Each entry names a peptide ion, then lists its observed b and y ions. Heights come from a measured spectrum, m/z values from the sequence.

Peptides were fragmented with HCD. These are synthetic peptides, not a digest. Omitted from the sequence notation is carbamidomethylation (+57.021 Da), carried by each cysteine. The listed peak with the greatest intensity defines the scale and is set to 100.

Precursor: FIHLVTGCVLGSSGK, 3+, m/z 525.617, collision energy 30
147.113/7.0 (y1),
204.134/10.0 (y2),
261.160/1.0 (b2),
274.656/10.0 (y6(2+)),
291.166/14.0 (y3),
378.198/13.0 (y4),
398.219/12.0 (b3),
435.220/100.0 (y5),
464.739/7.0 (b8(2+)),
511.303/17.0 (b4),
514.273/2.0 (b9(2+)),
548.304/95.0 (y6),
610.371/19.0 (b5),
647.372/31.0 (y7),
657.845/1.0 (y13(2+)),
711.419/8.0 (b6),
768.440/10.0 (b7),
807.403/5.0 (y8),
864.424/2.0 (y9),
928.471/34.0 (b8),
965.472/2.0 (y10),
1027.539/17.0 (b9)

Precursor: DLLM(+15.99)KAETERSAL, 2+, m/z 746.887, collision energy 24
132.102/6.0 (y1),
229.118/40.0 (b2),
342.202/43.0 (b3),
446.272/14.0 (y4),
489.238/32.0 (b4),
502.772/8.0 (y9(2+)),
575.315/13.0 (y5),
576.290/49.0 (y10(2+)),
602.306/16.0 (b10(2+)),
617.333/9.0 (b5),
632.832/70.0 (y11(2+)),
645.822/17.0 (b11(2+)),
676.362/27.0 (y6),
681.340/81.0 (b12(2+)),
688.370/17.0 (b6),
689.374/69.0 (y12(2+)),
805.405/43.0 (y7),
817.412/14.0 (b7),
876.442/100.0 (y8),
1004.537/54.0 (y9),
1151.573/19.0 (y10)

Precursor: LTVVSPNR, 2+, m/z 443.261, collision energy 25
175.119/2.0 (y1),
215.139/43.0 (b2),
314.207/10.0 (b3),
336.195/7.0 (y6(2+)),
386.215/19.0 (y3),
386.719/3.0 (y7(2+)),
413.276/4.0 (b4),
473.247/87.0 (y4),
572.315/100.0 (y5),
671.383/98.0 (y6),
772.431/21.0 (y7)

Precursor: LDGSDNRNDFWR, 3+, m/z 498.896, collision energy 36
175.119/34.0 (y1),
229.118/12.0 (b2),
361.198/11.0 (y2),
447.222/2.0 (y6(2+)),
504.244/72.0 (y7(2+)),
508.267/47.0 (y3),
561.757/6.0 (y8(2+)),
605.273/6.0 (y9(2+)),
623.294/8.0 (y4),
633.784/100.0 (y10(2+)),
691.298/67.0 (y11(2+)),
737.337/15.0 (y5)

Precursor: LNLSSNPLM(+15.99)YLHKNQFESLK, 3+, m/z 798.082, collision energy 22
228.134/66.7 (b2),
341.218/16.7 (b3),
882.461/33.3 (y14(2+)),
939.483/25.0 (y15(2+)),
982.999/50.0 (y16(2+)),
1026.515/100.0 (y17(2+)),
1083.057/75.0 (y18(2+)),
1140.078/8.3 (y19(2+))

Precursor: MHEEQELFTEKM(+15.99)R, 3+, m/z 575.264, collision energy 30
175.119/8.0 (y1),
269.107/96.0 (b2),
322.154/6.0 (y2),
340.673/20.0 (y5(2+)),
392.650/10.0 (b6(2+)),
398.149/18.0 (b3),
414.208/24.0 (y6(2+)),
449.192/2.0 (b7(2+)),
450.249/18.0 (y3),
470.750/16.0 (y7(2+)),
527.192/12.0 (b4),
535.271/2.0 (y8(2+)),
579.292/32.0 (y4),
599.300/14.0 (y9(2+)),
655.250/20.0 (b5),
663.822/18.0 (y10(2+)),
680.340/62.0 (y5),
728.343/100.0 (y11(2+)),
784.293/80.0 (b6),
796.872/46.0 (y12(2+)),
827.408/54.0 (y6),
897.377/40.0 (b7),
940.492/14.0 (y7),
1044.446/6.0 (b8),
1069.535/6.0 (y8)

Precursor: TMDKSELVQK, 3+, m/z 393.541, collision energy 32
147.113/91.0 (y1),
187.624/1.0 (y3(2+)),
233.095/9.0 (b2),
244.166/3.0 (y4(2+)),
275.171/50.0 (y2),
348.122/4.0 (b3),
374.240/49.0 (y3),
416.250/26.0 (y7(2+)),
473.764/31.0 (y8(2+)),
476.217/4.0 (b4),
487.324/31.0 (y4),
539.284/24.0 (y9(2+)),
563.249/6.0 (b5),
616.366/20.0 (y5),
692.292/8.0 (b6),
703.398/100.0 (y6),
805.376/5.0 (b7),
831.493/10.0 (y7),
946.520/12.0 (y8)

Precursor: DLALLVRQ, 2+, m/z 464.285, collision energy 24
147.076/9.0 (y1),
229.118/75.0 (b2),
258.169/2.0 (y4(2+)),
300.155/83.0 (b3),
303.178/16.0 (y2),
314.711/4.0 (y5(2+)),
350.229/9.0 (y6(2+)),
391.250/1.0 (b7(2+)),
402.246/53.0 (y3),
406.771/2.0 (y7(2+)),
413.239/33.0 (b4),
515.330/94.0 (y4),
526.324/12.0 (b5),
625.392/2.0 (b6),
628.414/75.0 (y5),
699.451/100.0 (y6),
781.493/11.0 (b7)

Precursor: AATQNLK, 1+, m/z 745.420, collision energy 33
143.081/20.0 (b2),
147.113/24.0 (y1),
244.129/25.0 (b3),
260.197/28.0 (y2),
372.188/20.0 (b4),
374.240/100.0 (y3),
486.231/68.0 (b5),
502.298/34.0 (y4),
599.315/40.0 (b6),
603.346/59.0 (y5),
674.383/12.0 (y6)

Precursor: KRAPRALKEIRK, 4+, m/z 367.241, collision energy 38
147.113/17.8 (y1),
208.653/17.8 (y3(2+)),
285.203/22.2 (b2),
303.214/53.3 (y2),
305.201/77.8 (b5(2+)),
340.719/51.1 (b6(2+)),
350.889/17.8 (b9(3+)),
397.261/64.5 (b7(2+)),
416.298/100.0 (y3),
446.621/24.4 (y11(3+)),
453.293/13.3 (b4),
461.309/64.5 (b8(2+)),
525.830/24.4 (b9(2+)),
545.341/95.6 (y4)

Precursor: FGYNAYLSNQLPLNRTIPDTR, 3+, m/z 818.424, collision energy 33
175.119/7.0 (y1),
205.097/5.0 (b2),
276.167/100.0 (y2),
368.160/3.0 (b3),
482.203/2.0 (b4),
488.246/6.0 (y4),
553.241/4.0 (b5),
591.833/8.0 (y10(2+)),
648.375/3.0 (y11(2+)),
702.378/2.0 (y6),
712.404/2.0 (y12(2+)),
769.426/5.0 (y13(2+)),
812.942/22.0 (y14(2+)),
869.484/25.0 (y15(2+)),
951.016/26.0 (y16(2+)),
986.534/12.0 (y17(2+)),
1043.556/11.0 (y18(2+)),
1125.087/1.0 (y19(2+)),
1153.598/2.0 (y20(2+))